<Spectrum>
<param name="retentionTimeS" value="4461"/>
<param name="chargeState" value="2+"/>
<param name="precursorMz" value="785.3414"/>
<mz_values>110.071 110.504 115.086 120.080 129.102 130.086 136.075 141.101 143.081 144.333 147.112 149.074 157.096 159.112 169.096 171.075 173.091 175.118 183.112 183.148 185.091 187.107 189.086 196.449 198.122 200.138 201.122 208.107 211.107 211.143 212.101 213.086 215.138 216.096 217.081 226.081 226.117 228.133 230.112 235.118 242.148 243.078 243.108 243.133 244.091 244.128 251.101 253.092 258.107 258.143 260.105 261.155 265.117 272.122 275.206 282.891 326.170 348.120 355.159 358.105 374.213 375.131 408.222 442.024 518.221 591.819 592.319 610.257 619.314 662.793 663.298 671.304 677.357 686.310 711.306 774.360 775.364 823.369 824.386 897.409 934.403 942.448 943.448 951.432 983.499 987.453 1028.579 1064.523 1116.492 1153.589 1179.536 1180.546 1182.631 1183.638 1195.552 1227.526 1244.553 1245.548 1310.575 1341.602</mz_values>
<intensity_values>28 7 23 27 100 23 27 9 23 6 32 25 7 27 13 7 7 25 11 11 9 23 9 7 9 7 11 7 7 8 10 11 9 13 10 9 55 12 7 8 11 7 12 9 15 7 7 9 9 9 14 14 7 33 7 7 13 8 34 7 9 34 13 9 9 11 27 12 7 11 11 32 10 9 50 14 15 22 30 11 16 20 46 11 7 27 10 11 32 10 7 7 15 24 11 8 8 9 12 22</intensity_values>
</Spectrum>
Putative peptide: MQDMLQHYDFNK (very strong)
Modifications: none | Precursor mass error: -4.4 ppm | Bond coverage: 8 of 11 | Species: Sparus aurata | Neutral mass: 1568.668 Da | Order not shown by the fragments: M1-Q2, M4-L5, Y8-D9
Peaks accounted for: 129.102: y1-H2O, 711.306: y11-NH3++, 375.131: b3, 147.112: y1, 110.071: immonium H, 136.075: immonium Y, 120.080: immonium F, 130.086: y1-NH3, 823.369: y6, 934.403: y7-NH3, 261.155: y2, 260.105: b2, 408.222: y3, 1310.575: y10, 951.432: y7, 1195.552: y9, 686.310: y5, 243.078: b2-NH3, 358.105: b3-NH3, 244.128: y2-NH3
Likely also present: LNPQEYLTSTSC(+57.02)R/2 at m/z 784.87, with 175.118: y1, 228.133: b2, 610.257: y5, 824.386: y7, 987.453: y8, 1116.492: y9, 1244.553: y10, 1341.602: y11

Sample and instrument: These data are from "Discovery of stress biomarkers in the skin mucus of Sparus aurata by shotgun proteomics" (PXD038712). This one is from Sparus aurata. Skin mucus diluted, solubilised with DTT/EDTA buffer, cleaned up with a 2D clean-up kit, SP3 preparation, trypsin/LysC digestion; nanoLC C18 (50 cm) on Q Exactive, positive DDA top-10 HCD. Experimental condition: material: skin mucus; treatment: hypoxia. Digest: trypsin. Measured on Q Exactive.